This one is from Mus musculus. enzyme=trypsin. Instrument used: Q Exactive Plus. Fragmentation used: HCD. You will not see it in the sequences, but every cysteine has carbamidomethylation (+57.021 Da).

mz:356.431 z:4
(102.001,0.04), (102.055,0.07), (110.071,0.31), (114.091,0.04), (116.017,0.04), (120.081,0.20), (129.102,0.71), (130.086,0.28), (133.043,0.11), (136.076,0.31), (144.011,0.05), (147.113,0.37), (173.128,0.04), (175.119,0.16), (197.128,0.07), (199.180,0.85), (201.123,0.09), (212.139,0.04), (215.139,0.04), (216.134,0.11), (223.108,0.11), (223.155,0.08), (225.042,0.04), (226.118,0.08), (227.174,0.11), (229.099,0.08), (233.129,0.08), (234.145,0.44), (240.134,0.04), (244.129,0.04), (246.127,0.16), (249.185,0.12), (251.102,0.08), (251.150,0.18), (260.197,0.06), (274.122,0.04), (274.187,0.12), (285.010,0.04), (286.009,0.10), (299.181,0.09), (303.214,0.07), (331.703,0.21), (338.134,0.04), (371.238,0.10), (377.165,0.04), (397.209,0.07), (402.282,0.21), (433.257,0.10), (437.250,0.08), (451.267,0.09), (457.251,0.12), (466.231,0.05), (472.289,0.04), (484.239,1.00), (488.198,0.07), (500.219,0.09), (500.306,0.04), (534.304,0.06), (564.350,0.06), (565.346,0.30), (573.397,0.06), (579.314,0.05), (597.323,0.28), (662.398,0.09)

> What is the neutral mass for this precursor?
Multiplying (m/z − 1.00728) by 4 gives a neutral mass of 1421.695 Da.

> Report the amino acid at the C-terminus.
Lysine [K].

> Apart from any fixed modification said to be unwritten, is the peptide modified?
None.

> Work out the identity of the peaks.
147.113 y1 | 303.214 y2 | 402.282 y3 | 565.346 y4 | 662.398 y5 | 331.703 y5(2+) | 274.122 b2 | 129.102 y1-18 | 130.086 y1-17 | 500.219 b4-17 | 133.043 a1 | 246.127 a2 | 488.198 KDED internal | 102.055 Imm-E | 136.076 Imm-Y

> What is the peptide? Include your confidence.
CLKDEDPYVRK
Confidence: 0.99

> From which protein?
AP-1 complex subunit beta-1 (Ap1b1, O35643), residues 129 to 139 (shared; other genes: 1).